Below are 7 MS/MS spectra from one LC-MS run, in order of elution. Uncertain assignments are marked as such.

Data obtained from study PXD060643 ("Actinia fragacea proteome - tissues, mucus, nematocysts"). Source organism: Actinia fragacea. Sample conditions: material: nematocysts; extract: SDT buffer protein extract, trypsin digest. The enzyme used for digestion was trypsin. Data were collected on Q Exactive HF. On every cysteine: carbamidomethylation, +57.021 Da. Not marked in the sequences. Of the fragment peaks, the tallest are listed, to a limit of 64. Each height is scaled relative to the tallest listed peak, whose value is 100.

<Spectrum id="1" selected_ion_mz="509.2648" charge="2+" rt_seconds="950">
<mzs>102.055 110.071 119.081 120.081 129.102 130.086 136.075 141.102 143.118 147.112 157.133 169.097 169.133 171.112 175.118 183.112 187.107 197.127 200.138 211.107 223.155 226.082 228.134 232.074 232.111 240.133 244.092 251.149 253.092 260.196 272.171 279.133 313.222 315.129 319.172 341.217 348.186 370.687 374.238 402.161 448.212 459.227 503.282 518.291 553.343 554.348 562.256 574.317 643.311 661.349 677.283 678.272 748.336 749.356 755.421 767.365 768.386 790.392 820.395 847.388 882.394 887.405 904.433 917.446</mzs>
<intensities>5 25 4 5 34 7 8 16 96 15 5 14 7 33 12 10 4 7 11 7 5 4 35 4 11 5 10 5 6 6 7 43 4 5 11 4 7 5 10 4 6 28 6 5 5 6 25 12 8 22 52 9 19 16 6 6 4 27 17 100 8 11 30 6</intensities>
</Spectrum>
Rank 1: INESAENIK - 0.99
Explained intensity: 26% | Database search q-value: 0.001 | From protein: Phosphatidylinositol 4,5-bisphosphate 5-phosphatase A-like (LOC116305212, A0A6P8IYP9)
Peak annotations: 228.134 b_2; 129.102 y_1-H2O; 904.433 y_8; 790.392 y_7; 661.349 y_6; 147.112 y_1; 574.317 y_5; 200.138 a_2; 887.405 y_8-NH3; 374.238 y_3; 211.107 b_2-NH3; 130.086 y_1-NH3; 503.282 y_4; 260.196 y_2; 315.129 internal AEN; 102.055 E immonium; 402.161 internal NESA

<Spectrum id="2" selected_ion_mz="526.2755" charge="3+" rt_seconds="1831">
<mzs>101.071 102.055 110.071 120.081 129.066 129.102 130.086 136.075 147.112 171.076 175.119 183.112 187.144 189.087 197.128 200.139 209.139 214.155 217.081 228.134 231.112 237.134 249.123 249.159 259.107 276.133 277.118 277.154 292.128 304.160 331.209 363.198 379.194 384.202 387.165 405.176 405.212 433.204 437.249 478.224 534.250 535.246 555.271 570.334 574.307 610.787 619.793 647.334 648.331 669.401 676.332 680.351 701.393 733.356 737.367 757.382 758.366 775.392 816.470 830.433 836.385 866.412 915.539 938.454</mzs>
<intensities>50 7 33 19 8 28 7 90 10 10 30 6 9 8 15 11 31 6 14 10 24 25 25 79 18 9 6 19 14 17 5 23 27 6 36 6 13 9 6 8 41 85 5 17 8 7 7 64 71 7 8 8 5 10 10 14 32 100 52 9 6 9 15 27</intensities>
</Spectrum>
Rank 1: not identified

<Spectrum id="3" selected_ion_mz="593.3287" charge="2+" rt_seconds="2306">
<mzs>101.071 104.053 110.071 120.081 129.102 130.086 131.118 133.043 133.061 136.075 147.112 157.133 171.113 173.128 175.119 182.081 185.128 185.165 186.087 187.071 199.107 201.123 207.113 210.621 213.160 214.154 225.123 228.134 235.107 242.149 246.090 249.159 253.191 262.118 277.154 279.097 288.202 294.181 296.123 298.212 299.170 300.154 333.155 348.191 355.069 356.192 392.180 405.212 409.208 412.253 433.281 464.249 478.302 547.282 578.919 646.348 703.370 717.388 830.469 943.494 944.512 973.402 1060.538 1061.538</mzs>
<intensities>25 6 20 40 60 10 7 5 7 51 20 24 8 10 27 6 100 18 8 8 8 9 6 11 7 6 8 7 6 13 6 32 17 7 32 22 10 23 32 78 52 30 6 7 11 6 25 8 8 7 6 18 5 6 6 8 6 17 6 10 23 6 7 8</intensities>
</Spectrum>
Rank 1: LQNLAVSVADR - 0.80
Peak annotations: 175.119 y_1; 101.071 Q immonium; 944.512 y_9; 464.249 y_9-NH3²⁺; 717.388 y_7; 242.149 b_2; 225.123 b_2-NH3; 646.348 y_6; 547.282 y_5; 356.192 b_3; 214.154 a_2; 830.469 y_8

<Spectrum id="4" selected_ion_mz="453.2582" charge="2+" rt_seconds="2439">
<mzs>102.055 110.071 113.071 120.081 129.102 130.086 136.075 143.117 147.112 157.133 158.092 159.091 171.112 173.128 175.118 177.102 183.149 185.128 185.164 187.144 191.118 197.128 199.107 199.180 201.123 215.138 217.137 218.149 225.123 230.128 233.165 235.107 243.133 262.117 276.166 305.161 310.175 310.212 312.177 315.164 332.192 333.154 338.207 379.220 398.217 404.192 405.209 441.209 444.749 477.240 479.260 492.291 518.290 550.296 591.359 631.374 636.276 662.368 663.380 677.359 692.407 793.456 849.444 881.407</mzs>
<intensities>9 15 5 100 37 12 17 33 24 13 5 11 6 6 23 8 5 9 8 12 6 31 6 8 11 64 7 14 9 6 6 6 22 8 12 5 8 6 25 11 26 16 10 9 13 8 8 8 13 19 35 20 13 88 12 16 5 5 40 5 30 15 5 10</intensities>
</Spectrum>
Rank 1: ELIAFNAK - 0.90
Explained intensity: 53%
Peak annotations: 120.081 F immonium; 550.296 y_5; 215.138 a_2; 663.380 y_6; 129.102 y_1-H2O; 479.260 y_4; 332.192 y_3; 147.112 y_1; 243.133 b_2; 333.154 internal AFN; 218.149 y_2; 157.133 internal IA-CO; 130.086 y_1-NH3; 315.164 y_3-NH3; 201.123 y_2-NH3; 338.207 b_3-H2O; 225.123 b_2-H2O; 102.055 a_1; 185.128 internal IA; 404.192 internal AFNA; 262.117 internal FN

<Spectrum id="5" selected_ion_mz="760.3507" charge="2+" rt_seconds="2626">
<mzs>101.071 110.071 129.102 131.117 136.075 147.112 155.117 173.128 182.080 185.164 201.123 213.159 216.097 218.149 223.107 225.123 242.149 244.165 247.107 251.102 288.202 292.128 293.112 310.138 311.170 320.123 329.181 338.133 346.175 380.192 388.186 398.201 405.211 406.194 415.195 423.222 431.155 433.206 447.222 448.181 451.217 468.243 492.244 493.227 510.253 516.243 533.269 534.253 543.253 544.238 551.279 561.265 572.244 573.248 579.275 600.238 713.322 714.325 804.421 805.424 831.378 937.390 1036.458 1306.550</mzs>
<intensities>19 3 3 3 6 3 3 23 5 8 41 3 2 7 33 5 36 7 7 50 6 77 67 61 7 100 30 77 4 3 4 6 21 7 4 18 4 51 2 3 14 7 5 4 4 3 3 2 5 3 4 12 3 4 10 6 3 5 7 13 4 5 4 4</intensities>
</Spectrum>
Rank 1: unidentified

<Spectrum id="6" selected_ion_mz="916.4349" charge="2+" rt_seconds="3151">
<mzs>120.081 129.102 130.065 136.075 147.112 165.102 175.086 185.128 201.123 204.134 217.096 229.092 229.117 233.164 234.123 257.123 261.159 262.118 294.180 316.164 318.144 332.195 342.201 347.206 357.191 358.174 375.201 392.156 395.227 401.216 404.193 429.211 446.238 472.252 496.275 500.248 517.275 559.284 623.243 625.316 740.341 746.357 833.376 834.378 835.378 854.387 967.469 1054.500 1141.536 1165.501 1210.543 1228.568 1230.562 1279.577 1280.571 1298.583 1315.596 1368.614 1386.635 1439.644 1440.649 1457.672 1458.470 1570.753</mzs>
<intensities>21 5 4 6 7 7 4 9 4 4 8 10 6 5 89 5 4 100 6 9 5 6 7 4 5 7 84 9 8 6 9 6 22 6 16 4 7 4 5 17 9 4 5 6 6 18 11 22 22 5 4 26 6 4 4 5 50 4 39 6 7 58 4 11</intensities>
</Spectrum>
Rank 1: not identified

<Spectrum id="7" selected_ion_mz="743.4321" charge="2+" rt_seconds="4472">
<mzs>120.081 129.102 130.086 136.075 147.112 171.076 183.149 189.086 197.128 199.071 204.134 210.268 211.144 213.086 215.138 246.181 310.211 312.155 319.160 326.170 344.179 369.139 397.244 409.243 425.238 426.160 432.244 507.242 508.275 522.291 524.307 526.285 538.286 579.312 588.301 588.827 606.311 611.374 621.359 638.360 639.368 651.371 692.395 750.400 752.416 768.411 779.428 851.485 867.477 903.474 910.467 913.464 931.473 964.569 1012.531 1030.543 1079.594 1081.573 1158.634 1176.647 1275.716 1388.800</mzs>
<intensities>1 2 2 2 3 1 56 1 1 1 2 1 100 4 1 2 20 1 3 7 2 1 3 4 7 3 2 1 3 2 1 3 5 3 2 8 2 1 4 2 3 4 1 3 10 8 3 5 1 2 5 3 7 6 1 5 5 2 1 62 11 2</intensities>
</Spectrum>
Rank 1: unknown